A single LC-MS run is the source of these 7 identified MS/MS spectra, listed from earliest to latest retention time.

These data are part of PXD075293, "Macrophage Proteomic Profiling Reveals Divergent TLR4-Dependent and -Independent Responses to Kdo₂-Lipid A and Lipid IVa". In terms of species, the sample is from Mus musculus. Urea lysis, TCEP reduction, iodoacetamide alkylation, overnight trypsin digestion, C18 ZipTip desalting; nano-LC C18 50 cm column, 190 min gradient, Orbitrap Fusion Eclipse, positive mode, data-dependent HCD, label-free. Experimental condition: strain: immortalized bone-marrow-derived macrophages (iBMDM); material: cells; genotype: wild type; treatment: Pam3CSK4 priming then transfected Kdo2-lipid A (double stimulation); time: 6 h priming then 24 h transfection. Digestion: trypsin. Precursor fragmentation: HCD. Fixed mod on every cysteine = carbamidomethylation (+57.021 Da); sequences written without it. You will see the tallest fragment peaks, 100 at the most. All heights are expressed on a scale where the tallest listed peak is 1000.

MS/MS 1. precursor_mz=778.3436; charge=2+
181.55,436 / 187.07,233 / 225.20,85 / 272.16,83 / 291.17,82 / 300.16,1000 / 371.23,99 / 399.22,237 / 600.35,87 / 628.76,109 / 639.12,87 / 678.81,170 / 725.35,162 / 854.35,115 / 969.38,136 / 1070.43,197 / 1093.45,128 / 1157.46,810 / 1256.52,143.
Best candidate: DALVSTDSEM[+15.9949]EAGSK
P(correct): 99%
Bonds covered: 7 of 14
Explained peaks:
| m/z | ion |
|---|---|
| 300.16 | b3 |
| 1157.46 | y11 |
| 399.22 | b4 |
| 187.07 | b2 |
| 1070.43 | y10 |
| 1256.52 | y12 |
| 969.38 | y9 |
| 854.35 | y8 |
| 628.76 | y12(2+) |
| 371.23 | a4 |
| 272.16 | a3 |
| 291.17 | y3 |

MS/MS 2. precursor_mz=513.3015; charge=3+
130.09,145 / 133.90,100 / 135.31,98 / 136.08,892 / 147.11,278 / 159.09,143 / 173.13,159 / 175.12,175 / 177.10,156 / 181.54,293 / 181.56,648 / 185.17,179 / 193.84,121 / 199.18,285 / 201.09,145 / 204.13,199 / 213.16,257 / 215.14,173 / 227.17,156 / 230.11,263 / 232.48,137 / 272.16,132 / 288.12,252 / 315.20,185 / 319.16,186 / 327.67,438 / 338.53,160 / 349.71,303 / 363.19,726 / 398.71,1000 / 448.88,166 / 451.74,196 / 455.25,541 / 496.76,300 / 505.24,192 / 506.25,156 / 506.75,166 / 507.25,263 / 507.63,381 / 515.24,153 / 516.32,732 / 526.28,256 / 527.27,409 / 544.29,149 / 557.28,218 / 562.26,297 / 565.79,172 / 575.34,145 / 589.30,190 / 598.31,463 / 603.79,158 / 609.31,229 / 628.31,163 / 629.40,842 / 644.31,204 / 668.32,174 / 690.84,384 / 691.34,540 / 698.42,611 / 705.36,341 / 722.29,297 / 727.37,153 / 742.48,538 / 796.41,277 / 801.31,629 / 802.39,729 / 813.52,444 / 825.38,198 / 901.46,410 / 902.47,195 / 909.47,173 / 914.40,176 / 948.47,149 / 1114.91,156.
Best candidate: KLM[+15.9949]HQAALLGQALK
P(correct): 99%
Bonds covered: 8 of 13
Explained peaks:
| m/z | ion |
|---|---|
| 398.71 | b7(2+) |
| 629.40 | y6 |
| 516.32 | y5 |
| 363.19 | b6(2+) |
| 455.25 | b8(2+) |
| 742.48 | y7 |
| 813.52 | y8 |
| 327.67 | b5(2+) |
| 507.63 | parent-NH3(3+) |
| 147.11 | y1 |
| 796.41 | b7 |
| 526.28 | b4 |
| 319.16 | b5-NH3(2+) |
| 315.20 | y6(2+) |
| 130.09 | y1-NH3 |
| 575.34 | y11(2+) |

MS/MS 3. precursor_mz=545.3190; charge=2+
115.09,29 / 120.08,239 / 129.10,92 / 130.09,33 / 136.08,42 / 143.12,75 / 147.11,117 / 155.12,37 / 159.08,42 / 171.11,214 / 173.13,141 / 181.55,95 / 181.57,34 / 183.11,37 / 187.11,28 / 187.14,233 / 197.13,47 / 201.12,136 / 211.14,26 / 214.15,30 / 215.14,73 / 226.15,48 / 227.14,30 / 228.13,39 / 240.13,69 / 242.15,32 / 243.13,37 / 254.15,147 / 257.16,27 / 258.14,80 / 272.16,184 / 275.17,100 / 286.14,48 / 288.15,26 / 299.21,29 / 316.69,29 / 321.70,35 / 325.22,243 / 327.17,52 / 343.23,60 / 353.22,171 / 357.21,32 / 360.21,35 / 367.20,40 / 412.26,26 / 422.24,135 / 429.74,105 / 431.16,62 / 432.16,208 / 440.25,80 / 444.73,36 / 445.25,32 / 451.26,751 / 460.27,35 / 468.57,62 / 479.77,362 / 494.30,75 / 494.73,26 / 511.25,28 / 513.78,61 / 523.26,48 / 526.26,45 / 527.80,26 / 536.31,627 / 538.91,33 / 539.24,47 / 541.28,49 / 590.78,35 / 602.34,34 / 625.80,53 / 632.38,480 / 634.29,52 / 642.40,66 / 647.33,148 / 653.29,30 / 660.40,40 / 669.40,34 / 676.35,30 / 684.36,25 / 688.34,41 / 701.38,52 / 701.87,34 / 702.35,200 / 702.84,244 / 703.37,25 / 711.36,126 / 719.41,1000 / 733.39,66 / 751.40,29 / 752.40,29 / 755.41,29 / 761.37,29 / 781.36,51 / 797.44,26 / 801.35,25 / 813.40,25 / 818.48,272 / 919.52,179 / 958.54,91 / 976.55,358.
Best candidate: IGTVSPLFQK
P(correct): 99%
Bonds covered: 8 of 9
Explained peaks:
| m/z | ion |
|---|---|
| 719.41 | y6 |
| 451.26 | y8-H2O(2+) |
| 536.31 | parent-H2O(2+) |
| 632.38 | y5 |
| 479.77 | y9-H2O(2+) |
| 976.55 | y9 |
| 818.48 | y7 |
| 120.08 | imm F |
| 171.11 | b2 |
| 272.16 | b3 |
| 919.52 | y8 |
| 353.22 | b4-H2O |
| 254.15 | b3-H2O |
| 173.13 | TV-CO internal |
| 201.12 | TV internal |
| 422.24 | y3 |
| 147.11 | y1 |
| 275.17 | y2 |
| 129.10 | y1-H2O |
| 958.54 | y9-H2O |
| 440.25 | b5-H2O |
| 258.14 | y2-NH3 |
| 143.12 | a2 |
| 159.08 | GT internal |
| 183.11 | TV-H2O internal |
| 360.21 | y6(2+) |
| 130.09 | y1-NH3 |
| 445.25 | SPLF internal |
| 316.69 | y5(2+) |
| 187.11 | VS internal |
| 257.16 | y2-H2O |
| 211.14 | PL internal |

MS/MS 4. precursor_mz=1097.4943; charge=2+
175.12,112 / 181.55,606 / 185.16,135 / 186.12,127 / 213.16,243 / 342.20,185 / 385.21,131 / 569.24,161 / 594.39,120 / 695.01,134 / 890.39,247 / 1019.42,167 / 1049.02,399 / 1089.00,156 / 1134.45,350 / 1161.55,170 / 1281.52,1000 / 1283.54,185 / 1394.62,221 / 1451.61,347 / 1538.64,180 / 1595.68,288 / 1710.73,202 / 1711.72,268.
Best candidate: VLEAADGSGIFDEDEDDLQR
P(correct): 99%
Bonds covered: 12 of 19
Explained peaks:
| m/z | ion |
|---|---|
| 1281.52 | y10 |
| 1134.45 | y9 |
| 1451.61 | y12 |
| 1595.68 | y14 |
| 1711.72 | y15 13C |
| 890.39 | y7 |
| 213.16 | b2 |
| 1394.62 | y11 |
| 1710.73 | y15 |
| 342.20 | b3 |
| 1538.64 | y13 |
| 1019.42 | y8 |
| 185.16 | a2 |
| 175.12 | y1 |

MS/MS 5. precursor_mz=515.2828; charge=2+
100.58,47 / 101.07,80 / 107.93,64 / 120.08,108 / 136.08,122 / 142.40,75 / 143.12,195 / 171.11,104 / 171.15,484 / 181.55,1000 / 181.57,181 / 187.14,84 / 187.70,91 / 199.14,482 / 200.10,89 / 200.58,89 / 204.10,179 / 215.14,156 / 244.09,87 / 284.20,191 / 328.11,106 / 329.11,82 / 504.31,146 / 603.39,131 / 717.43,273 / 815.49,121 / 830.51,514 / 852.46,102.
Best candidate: GLLELTAQNA
P(correct): 90%
Bonds covered: 3 of 9
Explained peaks:
| m/z | ion |
|---|---|
| 143.12 | a2 |
| 284.20 | b3 |
| 204.10 | y2 |
| 171.11 | b2 |
| 101.07 | imm Q |

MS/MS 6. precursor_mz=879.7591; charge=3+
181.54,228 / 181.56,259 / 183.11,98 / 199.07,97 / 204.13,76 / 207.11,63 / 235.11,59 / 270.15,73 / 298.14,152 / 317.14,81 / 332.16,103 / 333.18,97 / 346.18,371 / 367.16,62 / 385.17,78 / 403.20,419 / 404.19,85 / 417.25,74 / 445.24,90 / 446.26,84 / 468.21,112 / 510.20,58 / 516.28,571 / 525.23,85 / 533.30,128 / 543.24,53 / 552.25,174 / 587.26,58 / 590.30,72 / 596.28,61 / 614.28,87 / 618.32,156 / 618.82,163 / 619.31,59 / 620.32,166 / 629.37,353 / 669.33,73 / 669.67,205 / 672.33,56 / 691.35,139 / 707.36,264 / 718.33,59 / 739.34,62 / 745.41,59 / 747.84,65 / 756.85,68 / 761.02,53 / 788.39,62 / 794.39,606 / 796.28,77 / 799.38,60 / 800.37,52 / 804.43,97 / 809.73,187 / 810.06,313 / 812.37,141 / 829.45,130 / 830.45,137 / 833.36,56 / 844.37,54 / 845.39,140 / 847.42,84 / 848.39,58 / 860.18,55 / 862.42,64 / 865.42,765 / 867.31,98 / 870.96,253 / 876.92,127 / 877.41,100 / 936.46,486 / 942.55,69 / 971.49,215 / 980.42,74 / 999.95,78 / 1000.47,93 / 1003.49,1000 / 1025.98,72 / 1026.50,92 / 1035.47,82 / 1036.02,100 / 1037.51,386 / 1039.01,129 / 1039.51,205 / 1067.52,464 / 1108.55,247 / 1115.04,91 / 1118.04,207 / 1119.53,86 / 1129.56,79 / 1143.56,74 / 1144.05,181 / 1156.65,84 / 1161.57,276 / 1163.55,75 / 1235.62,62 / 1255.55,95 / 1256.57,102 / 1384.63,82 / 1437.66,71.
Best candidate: ESVSTGAPGVAFVSFAHM[+15.9949]ESVLNER
P(correct): 90%
Bonds covered: 7 of 24
Explained peaks:
| m/z | ion |
|---|---|
| 1003.49 | y18(2+) |
| 1067.52 | y20(2+) |
| 1161.57 | y22(2+) |
| 971.49 | y18-CH4SO(2+) |
| 1118.04 | y21(2+) |
| 1039.51 | y19(2+) 13C |
| 298.14 | b3-H2O |
| 1039.01 | y19(2+) |
| 876.92 | y15(2+) |
| 199.07 | b2-H2O |
| 614.28 | b7-H2O |
| 1129.56 | y22-CH4SO(2+) |
| 385.17 | b4-H2O |
| 718.33 | y12(2+) |
| 543.24 | b6-H2O |

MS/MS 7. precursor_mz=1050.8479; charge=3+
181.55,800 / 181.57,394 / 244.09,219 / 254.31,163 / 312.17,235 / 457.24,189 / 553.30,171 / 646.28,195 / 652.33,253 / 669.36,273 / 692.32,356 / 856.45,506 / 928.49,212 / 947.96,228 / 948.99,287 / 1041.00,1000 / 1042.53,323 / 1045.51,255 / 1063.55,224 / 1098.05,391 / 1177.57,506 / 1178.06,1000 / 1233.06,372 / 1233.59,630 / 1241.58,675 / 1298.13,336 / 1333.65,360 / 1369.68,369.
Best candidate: GLNEAALQCLGEAEGFIQQQHPDQVEIR
P(correct): 90%
Bonds covered: 7 of 27
Explained peaks:
| m/z | ion |
|---|---|
| 1041.00 | y18(2+) |
| 1241.58 | y21(2+) |
| 1177.57 | y20(2+) |
| 856.45 | y7 |
| 1233.06 | y21-NH3(2+) |
| 1333.65 | y23(2+) |
| 1298.13 | y22(2+) |
| 669.36 | b7 |
| 652.33 | b7-NH3 |
| 947.96 | y16(2+) |
| 244.09 | NE internal |